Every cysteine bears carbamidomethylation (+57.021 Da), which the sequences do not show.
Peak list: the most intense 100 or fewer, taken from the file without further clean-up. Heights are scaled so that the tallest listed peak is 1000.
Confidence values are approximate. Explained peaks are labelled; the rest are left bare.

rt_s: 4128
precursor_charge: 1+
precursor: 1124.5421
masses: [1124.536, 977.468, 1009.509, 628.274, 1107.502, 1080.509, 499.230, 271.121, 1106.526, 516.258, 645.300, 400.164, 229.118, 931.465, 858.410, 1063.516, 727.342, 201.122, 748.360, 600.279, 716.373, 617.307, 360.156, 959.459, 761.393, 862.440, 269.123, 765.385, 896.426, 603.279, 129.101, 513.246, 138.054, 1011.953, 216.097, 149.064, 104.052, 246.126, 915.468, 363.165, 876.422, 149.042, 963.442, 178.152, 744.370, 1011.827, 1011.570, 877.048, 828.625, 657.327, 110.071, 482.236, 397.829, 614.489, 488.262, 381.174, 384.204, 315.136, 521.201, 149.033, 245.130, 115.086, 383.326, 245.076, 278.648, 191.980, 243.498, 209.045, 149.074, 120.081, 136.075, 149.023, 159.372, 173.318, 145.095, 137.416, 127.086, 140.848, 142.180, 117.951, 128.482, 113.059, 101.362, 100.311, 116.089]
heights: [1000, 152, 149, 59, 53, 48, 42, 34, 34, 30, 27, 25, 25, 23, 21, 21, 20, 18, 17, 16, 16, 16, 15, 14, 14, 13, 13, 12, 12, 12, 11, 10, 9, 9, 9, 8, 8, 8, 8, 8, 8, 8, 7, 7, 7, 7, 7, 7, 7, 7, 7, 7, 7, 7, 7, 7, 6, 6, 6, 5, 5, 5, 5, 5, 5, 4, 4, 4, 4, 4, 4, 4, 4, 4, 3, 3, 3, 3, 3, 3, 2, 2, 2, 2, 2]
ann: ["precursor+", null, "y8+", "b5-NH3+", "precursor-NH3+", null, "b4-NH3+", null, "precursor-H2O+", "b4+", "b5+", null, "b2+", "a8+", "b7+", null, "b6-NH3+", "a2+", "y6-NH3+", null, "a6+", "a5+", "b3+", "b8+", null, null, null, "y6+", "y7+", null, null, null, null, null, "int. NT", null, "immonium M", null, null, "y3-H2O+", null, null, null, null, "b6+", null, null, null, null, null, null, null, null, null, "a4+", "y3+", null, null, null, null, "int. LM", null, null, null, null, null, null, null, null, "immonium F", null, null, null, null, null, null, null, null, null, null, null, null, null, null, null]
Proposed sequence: DLMREVNTF - 0.99
Modifications: none | Molecular formula: C48H77N13O16S | Calculated mass: 1123.5332 Da | Mass error: +1.4 ppm | Matched intensity: 73% | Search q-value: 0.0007 | Protein match: Deoxyguanosine kinase, mitochondrial (DGUOK, Q16854) | Location: 265-273 | Residues whose order the peaks leave open: none

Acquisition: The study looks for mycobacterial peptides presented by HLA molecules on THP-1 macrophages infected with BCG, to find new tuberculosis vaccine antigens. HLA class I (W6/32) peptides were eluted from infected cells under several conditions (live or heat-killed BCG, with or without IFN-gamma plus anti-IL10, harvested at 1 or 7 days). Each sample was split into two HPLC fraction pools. Sample details: organism: Homo sapiens infected with Mycobacterium bovis BCG; strain: THP-1; material: macrophage-like cells (PMA-differentiated); treatment: infection with BCG-GFP; extract: HLA class I-bound peptides (W6/32 immunoprecipitation); fraction: pooled even HPLC fractions. No digest: the peptides were measured without adding a protease. Instrument = Orbitrap Fusion Lumos.